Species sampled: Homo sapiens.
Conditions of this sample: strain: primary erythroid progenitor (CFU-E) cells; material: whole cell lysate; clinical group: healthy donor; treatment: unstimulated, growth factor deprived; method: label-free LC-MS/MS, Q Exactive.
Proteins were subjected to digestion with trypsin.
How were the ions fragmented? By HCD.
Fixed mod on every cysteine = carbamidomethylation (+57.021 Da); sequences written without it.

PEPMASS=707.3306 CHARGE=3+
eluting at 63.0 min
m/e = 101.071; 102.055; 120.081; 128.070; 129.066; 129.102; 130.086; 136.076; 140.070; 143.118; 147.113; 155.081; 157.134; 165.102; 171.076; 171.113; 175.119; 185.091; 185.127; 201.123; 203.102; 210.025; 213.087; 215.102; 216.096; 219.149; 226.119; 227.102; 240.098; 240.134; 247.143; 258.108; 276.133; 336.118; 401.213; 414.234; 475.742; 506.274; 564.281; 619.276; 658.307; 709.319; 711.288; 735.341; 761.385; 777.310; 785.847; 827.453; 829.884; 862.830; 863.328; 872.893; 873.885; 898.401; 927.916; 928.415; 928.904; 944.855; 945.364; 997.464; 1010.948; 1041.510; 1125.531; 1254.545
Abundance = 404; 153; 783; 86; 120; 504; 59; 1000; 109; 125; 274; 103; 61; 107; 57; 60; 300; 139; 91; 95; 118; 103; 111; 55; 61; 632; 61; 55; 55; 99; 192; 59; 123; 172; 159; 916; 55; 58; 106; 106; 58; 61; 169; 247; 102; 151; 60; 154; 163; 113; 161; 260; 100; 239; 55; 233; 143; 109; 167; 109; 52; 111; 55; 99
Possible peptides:
- VFQSSTSQEQVYNDCAKK selected as M+1	0.90
PTMs: only the fixed ones
Monoisotopic mass: 2117.9688 Da
Bond coverage: 9 of 17
Protein: Kinesin-1 heavy chain (KIF5B, P33176)
Protein positions: 51-68
Order taken from the database: V1-F2, T6-E9, N13-D14, C15-K17
Interpreted peaks: 136.08: imm. Y; 120.08: imm. F; 219.15: a2; 129.10: y1-H2O; 101.07: imm. Q; 147.11: y1; 872.89: y15++; 735.34: y6; 898.40: y7; 928.42: y16-NH3++; 247.14: b2; 102.06: imm. E; 997.46: y8; 619.28: y10-NH3++; 785.85: y13++; 130.09: y1-NH3; 506.27: y4; 1125.53: y9; 927.92: y16-H2O++